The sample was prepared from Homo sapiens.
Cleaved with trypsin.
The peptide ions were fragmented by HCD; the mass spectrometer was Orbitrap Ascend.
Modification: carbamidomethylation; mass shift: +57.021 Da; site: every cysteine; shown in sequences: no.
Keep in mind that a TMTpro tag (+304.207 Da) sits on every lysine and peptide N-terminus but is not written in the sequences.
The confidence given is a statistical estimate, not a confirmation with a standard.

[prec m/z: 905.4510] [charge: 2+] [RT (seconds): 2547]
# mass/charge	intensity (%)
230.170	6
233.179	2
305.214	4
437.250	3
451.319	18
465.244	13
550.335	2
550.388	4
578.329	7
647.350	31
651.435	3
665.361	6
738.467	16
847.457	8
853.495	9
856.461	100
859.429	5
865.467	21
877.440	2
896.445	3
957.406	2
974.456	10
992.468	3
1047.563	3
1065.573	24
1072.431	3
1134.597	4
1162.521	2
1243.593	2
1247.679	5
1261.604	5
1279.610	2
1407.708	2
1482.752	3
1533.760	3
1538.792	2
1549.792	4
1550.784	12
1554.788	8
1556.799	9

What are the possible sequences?
CLS[Phospho]PDDSTVK
Est. probability: 99%

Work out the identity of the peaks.
305.214: cleaved tag, 437.250: a1, 451.319: y1, 465.244: b1, 550.335: a2, 550.388: y2, 578.329: b2, 647.350: b3-H3PO4, 651.435: y3, 738.467: y4, 853.495: y5, 856.461: precursor-H3PO4++, 859.429: b5-H3PO4, 896.445: precursor-H2O++, 957.406: b5, 974.456: b6-H3PO4, 1047.563: y7-H2O, 1065.573: y7, 1072.431: b6, 1134.597: y8-H3PO4, 1247.679: y9-H3PO4, 1261.604: b9-H3PO4

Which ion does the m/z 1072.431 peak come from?
m/z 1072.431 is labelled b6, which refers to the first 6 residues (CLSPDD), charge 1+.